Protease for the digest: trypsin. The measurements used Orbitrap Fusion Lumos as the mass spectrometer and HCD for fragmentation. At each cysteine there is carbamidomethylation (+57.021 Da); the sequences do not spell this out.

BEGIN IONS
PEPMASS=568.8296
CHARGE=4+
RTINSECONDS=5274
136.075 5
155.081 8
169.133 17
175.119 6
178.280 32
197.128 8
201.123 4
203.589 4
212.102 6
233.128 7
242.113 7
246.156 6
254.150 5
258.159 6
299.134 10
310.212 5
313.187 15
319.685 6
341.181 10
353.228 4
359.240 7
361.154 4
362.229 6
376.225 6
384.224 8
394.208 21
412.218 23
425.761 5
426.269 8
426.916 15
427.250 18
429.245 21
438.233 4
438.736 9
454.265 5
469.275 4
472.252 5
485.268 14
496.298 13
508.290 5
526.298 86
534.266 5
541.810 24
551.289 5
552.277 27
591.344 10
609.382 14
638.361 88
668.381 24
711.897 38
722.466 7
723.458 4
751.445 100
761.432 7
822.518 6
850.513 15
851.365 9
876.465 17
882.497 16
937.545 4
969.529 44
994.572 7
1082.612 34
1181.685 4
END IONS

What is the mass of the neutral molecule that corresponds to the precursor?
The expression (m/z − 1.00728) × 4 evaluates to 2271.289 Da.

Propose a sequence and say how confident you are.
RPVLGDIVSGPVLSCLLHIAR 99%

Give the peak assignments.
ion	m/z
internal GP	155.081
internal PV-CO	169.133
y1	175.119
internal PV	197.128
internal LS	201.123
internal SGP	242.113
y2	246.156
internal GPV	254.150
internal PVL	310.212
b6^2+	319.685
internal VSGP	341.181
b3	353.228
y3	359.240
internal LSC	361.154
b7^2+	376.225
b8^2+	425.761
y11^3+	426.916
y11^3+ iso1	427.250
b9^2+	469.275
y8^2+	485.268
y4	496.298
y9^2+	541.810
y10^2+	591.344
y5	609.382
b6	638.361
y12^2+	668.381
y13^2+	711.897
y6	722.466
b7	751.445
y14^2+	761.432
a8	822.518
b8	850.513
y7	882.497
b9	937.545
y8	969.529
b10	994.572
y9	1082.612
y10	1181.685

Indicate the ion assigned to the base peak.
The m/z 751.445 peak is b7, meaning the first 7 residues (RPVLGDI), charge 1+.

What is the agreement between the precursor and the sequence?
Using the theoretical m/z of 568.8294, one obtains an error of +0.3 ppm.